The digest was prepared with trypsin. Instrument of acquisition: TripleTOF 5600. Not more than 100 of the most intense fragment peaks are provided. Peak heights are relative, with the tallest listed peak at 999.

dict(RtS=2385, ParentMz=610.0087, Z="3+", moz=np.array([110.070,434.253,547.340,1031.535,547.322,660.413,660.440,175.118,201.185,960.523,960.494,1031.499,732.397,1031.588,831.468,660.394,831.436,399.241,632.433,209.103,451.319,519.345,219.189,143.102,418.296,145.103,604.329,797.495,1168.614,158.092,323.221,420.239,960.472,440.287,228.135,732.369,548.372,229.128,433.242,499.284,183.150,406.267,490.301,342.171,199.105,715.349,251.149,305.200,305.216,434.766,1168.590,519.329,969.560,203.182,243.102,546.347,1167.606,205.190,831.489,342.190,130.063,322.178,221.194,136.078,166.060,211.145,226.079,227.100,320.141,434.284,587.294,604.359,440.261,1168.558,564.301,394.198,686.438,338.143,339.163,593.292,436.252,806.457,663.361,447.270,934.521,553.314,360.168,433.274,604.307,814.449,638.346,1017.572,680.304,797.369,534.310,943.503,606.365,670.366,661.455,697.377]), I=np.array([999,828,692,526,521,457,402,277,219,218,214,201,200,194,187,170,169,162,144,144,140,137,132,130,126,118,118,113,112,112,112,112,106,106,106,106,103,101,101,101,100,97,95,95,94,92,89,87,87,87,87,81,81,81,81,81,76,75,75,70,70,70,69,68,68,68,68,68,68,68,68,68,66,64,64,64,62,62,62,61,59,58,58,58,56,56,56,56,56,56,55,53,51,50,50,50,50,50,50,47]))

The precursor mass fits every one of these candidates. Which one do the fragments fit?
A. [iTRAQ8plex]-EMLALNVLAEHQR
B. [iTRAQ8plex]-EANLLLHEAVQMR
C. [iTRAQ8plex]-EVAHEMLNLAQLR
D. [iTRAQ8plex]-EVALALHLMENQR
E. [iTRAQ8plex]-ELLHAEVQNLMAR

Best fit: E
Matched b and y ions by option: 2 for A, 3 for B, 3 for C, 3 for D and 14 for E.

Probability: 99%
Assignments:
| m/z | ion |
|---|---|
| 110.070 | imm(H) |
| 158.092 | y1-NH3 |
| 175.118 | y1 |
| 209.103 | int(HA) |
| 228.135 | int(VQ) |
| 229.128 | y2-NH3 |
| 251.149 | int(LH) |
| 338.143 | int(HAE) |
| 360.168 | y3-NH3 |
| 399.241 | b4 2+ |
| 406.267 | a1 |
| 434.253 | b1 |
| 434.766 | b5 2+ |
| 499.284 | b6 2+ |
| 519.345 | a2 |
| 547.340 | b2 |
| 587.294 | y5-NH3 |
| 604.329 | y5 |
| 632.433 | a3 |
| 660.413 | b3 |
| 715.349 | y6-NH3 |
| 732.369 | y6 |
| 797.495 | b4 |
| 831.436 | y7 |
| 960.494 | y8 |
| 1031.535 | y9 |
| 1168.590 | y10 |